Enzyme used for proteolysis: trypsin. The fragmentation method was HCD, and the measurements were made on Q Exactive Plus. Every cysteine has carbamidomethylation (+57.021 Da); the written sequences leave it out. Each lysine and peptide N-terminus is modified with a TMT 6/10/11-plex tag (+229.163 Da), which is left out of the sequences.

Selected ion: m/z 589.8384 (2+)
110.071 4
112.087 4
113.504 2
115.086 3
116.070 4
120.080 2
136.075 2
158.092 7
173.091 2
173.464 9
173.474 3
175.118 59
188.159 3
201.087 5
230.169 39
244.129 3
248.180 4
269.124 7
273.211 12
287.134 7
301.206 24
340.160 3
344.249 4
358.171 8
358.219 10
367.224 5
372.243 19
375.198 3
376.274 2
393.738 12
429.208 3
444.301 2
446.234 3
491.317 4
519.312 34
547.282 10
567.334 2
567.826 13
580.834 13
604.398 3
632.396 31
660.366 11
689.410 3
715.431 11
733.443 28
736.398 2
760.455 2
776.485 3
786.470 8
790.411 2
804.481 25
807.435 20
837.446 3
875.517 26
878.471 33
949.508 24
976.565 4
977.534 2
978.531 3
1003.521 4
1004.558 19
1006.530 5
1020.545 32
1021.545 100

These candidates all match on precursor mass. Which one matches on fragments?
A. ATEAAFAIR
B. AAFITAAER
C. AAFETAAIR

AAFITAAER, choice B. Number of matched b and y ions: 4 for A, 15 for B and 8 for C.

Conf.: 99%
Annotated peaks: 175.118 = y1, 230.169 = whole tag, 519.312 = b3, 878.471 = y8, 632.396 = b4, 733.443 = b5, 875.517 = b7, 804.481 = b6, 301.206 = b1, 807.435 = y7, 372.243 = b2, 1004.558 = b8, 580.834 = precursor-H2O²⁺, 273.211 = a1, 715.431 = b5-H2O, 660.366 = y6, 547.282 = y5, 786.470 = b6-H2O, 358.171 = y3-NH3, 158.092 = y1-NH3, 287.134 = y2-NH3, 201.087 = AE internal, 344.249 = a2, 112.087 = imm(R-NH3), 491.317 = a3, 976.565 = a8, 446.234 = y4, 429.208 = y4-NH3, 776.485 = a6, 604.398 = a4, 375.198 = y3, 244.129 = TAA internal, 173.091 = TA internal, 120.080 = imm(F), 790.411 = y7-NH3